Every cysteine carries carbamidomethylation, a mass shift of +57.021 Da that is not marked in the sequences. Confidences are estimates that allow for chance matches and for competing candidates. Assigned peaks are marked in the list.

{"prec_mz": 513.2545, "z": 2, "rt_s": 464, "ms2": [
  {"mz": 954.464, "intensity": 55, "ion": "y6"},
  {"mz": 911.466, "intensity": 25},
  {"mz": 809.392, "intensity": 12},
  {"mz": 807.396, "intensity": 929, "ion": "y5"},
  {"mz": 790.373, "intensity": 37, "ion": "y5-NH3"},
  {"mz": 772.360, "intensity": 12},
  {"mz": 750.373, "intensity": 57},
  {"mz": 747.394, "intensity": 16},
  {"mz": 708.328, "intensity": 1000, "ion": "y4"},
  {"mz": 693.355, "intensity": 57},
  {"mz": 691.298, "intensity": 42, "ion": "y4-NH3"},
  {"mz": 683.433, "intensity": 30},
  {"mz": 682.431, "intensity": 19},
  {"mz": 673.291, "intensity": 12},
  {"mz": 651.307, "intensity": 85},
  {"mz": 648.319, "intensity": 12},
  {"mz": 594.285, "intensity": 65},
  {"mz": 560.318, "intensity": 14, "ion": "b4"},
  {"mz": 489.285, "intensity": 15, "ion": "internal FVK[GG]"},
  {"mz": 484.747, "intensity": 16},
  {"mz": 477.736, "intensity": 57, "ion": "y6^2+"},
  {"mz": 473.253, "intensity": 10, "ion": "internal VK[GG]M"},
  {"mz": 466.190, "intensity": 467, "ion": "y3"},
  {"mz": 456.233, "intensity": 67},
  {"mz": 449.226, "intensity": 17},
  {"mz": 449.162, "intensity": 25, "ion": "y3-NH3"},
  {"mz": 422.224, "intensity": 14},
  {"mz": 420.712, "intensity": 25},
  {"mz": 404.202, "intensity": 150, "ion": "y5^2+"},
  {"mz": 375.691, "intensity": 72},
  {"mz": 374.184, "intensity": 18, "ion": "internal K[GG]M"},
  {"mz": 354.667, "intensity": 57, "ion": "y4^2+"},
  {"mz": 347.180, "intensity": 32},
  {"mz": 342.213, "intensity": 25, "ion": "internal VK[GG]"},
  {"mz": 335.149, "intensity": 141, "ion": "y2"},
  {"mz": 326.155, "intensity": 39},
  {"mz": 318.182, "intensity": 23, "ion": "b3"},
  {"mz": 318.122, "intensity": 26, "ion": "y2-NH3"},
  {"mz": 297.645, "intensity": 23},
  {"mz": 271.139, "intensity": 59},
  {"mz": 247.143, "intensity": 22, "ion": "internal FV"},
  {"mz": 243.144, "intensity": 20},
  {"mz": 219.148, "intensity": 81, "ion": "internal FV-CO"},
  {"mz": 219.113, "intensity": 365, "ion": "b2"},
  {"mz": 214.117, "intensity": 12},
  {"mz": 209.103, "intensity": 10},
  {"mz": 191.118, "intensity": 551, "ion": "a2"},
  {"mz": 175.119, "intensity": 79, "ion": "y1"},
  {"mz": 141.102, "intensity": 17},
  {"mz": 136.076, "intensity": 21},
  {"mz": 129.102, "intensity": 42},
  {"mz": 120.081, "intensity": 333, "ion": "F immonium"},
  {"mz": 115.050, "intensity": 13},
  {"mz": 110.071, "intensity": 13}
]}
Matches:
- AFVK[GG]MCR (very strong, 99%)
Modifications: a diglycine remnant of ubiquitin on K4; Formula: C43H72N14O11S2; Calculated monoisotopic mass: 1024.4946 Da; Matched intensity: 83%; Bonds covered: 6 of 6; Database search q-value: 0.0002; Protein: Hsc70-interacting protein (St13, Q99L47); Precursor neutral mass: 1024.494 Da

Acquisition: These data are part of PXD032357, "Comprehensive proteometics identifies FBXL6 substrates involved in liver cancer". Species: Mus musculus. The sample was digested using trypsin. Measured on Orbitrap Fusion (HCD).